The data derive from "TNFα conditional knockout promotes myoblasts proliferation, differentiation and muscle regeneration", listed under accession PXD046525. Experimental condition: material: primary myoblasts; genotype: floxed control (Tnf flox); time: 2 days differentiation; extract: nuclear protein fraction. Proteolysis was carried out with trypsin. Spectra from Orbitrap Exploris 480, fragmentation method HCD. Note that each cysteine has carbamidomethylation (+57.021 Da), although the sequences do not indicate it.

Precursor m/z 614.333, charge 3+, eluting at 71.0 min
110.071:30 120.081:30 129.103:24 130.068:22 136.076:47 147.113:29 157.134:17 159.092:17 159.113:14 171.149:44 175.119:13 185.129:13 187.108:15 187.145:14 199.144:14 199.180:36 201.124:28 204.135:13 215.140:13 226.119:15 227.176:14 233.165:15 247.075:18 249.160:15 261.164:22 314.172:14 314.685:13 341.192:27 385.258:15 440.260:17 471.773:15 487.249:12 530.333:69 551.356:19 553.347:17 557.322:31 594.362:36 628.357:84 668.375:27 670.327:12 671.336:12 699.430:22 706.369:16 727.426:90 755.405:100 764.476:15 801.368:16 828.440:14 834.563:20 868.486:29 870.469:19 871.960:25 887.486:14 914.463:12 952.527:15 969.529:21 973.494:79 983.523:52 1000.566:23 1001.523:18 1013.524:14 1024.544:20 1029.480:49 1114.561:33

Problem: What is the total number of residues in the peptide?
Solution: It contains 17 residues.

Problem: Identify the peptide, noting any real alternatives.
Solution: RPFGVAVMDISDIVHGK (confident)

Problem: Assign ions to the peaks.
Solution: 110.07: immonium H, 120.08: immonium F, 129.10: y1-H2O, 147.11: y1, 187.11: y2-NH3, 201.12: int(IS), 204.14: y2, 247.08: int(MD), 314.69: b6^2+, 341.19: y3, 440.26: y4, 487.25: b9^2+, 553.35: y5, 557.32: b5, 628.36: b6, 668.38: y6, 699.43: a7, 727.43: b7, 755.41: y7, 868.49: y8, 973.49: b9, 983.52: y9, 1114.56: y10

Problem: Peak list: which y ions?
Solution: y1, y2, y3, y4, y5, y6, y7, y8, y9 and y10.